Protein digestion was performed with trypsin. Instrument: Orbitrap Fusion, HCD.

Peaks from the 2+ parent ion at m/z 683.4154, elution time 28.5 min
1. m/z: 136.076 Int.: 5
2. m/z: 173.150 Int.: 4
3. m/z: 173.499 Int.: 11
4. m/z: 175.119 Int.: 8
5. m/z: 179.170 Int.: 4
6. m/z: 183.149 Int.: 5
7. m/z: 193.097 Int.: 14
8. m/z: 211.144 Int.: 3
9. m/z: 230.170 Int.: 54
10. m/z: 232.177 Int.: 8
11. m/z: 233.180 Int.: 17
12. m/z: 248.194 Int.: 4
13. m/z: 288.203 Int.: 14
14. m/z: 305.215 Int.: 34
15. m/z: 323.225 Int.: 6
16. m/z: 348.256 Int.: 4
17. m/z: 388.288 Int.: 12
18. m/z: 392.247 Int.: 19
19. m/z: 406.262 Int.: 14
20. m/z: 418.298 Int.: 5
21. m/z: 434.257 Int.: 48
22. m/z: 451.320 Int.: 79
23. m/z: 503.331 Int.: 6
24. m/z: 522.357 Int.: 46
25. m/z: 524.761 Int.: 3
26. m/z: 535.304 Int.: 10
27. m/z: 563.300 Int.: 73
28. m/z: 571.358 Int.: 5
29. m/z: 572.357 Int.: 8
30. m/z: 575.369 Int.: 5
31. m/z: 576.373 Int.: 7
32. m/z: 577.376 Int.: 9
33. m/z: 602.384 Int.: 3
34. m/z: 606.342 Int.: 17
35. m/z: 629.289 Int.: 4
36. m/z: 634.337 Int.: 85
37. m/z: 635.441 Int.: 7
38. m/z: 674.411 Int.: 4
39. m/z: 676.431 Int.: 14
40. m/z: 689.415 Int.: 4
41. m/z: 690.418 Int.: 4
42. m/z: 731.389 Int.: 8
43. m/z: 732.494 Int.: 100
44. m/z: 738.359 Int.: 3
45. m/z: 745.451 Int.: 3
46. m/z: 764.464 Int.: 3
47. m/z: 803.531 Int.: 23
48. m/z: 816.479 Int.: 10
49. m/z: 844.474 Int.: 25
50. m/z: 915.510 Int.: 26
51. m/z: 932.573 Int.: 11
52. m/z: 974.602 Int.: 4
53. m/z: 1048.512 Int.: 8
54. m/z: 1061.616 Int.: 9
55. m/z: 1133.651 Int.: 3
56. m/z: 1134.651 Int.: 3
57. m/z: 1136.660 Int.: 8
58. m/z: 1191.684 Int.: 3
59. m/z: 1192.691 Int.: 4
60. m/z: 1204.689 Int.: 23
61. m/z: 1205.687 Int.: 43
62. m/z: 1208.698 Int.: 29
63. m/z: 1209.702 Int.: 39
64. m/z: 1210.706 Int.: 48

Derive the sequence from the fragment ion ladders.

In neutral form, the 2+ precursor at m/z 683.4154 has a mass of 1364.816 Da.

y series, C-terminal residue first, counted from water plus a proton (19.018):
y1 451.320: +432.302 = K(+304.21)
y2 522.357: +71.037 = A
y3 635.441: +113.084 = L/I
y4 732.494: +97.053 = P
y5 803.531: +71.037 = A
y6 932.573: +129.042 = E
Last y -> MH+ (whole peptide): 433.25 = E with the terminal +304.21

The b series is read from the N-terminus and starts from a proton (1.007):
b1 434.257: +433.250 = E with the terminal +304.21
b2 563.300: +129.043 = E
b3 634.337: +71.037 = A
b4 731.389: +97.052 = P
b5 844.474: +113.085 = L/I
b6 915.510: +71.036 = A
Whole peptide (MH+, less water) minus the last b ion: 432.30 = K(+304.21)

The peptide in the match is [TMTpro]-EEAPLAK[TMTpro], at 1364.816 Da by calculation. The ladders do not distinguish L from I.

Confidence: firm
Fragment annotation: 451.320 y1, 522.357 y2, 635.441 y3, 732.494 y4, 803.531 y5, 932.573 y6, 434.257 b1, 563.300 b2, 634.337 b3, 731.389 b4, 844.474 b5, 915.510 b6, 406.262 a1, 535.304 a2, 606.342 a3, 816.479 a5, 674.411 parent-H2O²⁺, 183.149 internal-PL-CO, 211.144 internal-PL, 305.215 cleaved tag